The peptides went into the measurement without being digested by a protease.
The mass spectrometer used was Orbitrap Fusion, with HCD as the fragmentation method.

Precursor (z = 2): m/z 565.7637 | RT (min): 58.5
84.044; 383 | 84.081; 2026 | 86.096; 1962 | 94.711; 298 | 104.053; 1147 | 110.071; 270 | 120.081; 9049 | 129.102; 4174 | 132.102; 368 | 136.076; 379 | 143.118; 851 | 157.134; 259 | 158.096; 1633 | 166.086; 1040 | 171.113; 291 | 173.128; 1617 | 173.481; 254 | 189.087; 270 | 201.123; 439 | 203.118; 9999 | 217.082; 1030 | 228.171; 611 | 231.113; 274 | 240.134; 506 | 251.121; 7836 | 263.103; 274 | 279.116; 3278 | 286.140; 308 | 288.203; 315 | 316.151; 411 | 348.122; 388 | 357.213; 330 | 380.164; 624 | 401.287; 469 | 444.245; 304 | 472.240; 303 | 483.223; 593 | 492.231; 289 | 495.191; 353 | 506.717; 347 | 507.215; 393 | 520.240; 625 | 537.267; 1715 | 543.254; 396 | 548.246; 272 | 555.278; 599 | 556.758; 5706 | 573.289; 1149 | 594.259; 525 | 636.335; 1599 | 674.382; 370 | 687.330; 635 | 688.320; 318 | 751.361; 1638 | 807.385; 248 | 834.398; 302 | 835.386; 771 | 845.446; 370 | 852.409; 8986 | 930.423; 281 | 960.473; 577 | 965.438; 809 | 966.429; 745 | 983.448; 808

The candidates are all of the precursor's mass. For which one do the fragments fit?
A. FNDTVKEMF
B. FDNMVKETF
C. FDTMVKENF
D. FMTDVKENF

Answer D: FMTDVKENF. Matching the b and y ions to the spectrum gives 6 for A, 6 for B, 10 for C and 13 for D.

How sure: high
Fragment annotation: 120.081 [imm. F], 852.409 [y7], 251.121 [a2], 556.758 [precursor-H2O++], 279.116 [b2], 84.081 [imm. K-NH3], 537.267 [y4], 751.361 [y6], 636.335 [y5], 104.053 [imm. M], 166.086 [y1], 217.082 [internal TD], 965.438 [b8], 983.448 [y8], 835.386 [y7-NH3], 966.429 [y8-NH3], 520.240 [y4-NH3], 380.164 [b3], 228.171 [internal VK], 483.223 [b8++], 594.259 [b5], 316.151 [internal TDV], 348.122 [internal MTD], 84.044 [imm. E-H2O], 495.191 [b4], 357.213 [internal VKE], 444.245 [internal TDVK], 472.240 [internal DVKE], 834.398 [y7-H2O], 492.231 [y8++], 263.103 [y2-NH3], 189.087 [internal TD-CO]
Probable co-eluting peptide: GLDGNSADLRL [z=2] - 132.102 [y1], 171.113 [b2], 286.140 [b3], 288.203 [y2], 401.287 [y3], 674.382 [y6], 845.446 [y8], 960.473 [y9]